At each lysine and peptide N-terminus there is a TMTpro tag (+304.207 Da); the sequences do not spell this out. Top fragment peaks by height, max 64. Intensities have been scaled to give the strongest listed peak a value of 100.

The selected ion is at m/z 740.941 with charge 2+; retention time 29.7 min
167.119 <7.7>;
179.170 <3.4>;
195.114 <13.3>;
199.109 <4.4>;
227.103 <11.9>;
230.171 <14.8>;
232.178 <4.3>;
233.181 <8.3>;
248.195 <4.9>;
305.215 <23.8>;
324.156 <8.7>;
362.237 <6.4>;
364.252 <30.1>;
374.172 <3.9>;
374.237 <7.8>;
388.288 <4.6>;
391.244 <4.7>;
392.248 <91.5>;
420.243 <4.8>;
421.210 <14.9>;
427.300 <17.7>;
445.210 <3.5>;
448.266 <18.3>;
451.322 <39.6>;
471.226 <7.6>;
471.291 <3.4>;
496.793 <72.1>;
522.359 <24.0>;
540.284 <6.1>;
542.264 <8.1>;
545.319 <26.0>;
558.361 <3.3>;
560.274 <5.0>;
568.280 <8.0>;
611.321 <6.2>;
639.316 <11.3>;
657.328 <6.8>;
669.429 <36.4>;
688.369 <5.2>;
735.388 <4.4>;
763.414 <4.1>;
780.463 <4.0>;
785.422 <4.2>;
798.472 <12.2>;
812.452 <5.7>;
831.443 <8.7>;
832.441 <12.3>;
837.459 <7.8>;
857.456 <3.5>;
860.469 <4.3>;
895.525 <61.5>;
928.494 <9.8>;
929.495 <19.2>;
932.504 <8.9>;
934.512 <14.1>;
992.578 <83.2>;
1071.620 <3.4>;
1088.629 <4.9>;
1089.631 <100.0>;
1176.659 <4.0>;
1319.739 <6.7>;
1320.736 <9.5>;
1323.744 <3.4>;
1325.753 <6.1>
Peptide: SPPPEFAK
Confidence: 99%
Molecular formula: C57[13C]14H111N11[15N]4O18
Calculated mass: 1479.8583 Da
Intensity explained: 75%
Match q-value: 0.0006
Protein: Importin subunit alpha-5 (Kpna1, Q60960)
Protein positions: 244-251
Measured neutral mass: 1479.867 Da
Order not fixed by the main ion series: none
Peak identities: y7 at 1089.631, b1 at 392.248, y6 at 992.578, y6^2+ at 496.793, y5 at 895.525, y1 at 451.322, y3 at 669.429, a1 at 364.252, y7^2+ at 545.319, y2 at 522.359, cleaved tag at 305.215, y5^2+ at 448.266, internal PPPE at 421.210, internal PP at 195.114, y4 at 798.472, internal PE at 227.103, internal PPPEFA at 639.316, internal PPE at 324.156, internal PPEFA at 542.264, internal PPPEF at 568.280, internal PP-CO at 167.119, internal PPEF at 471.226, b5 at 812.452, internal PE-CO at 199.109, y4-H2O at 780.463, internal PEF at 374.172, internal PEFA at 445.210, b2-H2O at 471.291, y7-H2O at 1071.620, a3 at 558.361

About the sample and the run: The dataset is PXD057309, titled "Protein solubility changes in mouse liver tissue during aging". Species: Mus musculus. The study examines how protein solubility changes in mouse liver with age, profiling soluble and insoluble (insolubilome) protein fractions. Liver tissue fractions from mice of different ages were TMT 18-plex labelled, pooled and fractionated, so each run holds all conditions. The sample: run type: fraction series; material: liver; fraction: 40. Digestion: trypsin. Run on Orbitrap Exploris 480, fragmented with HCD.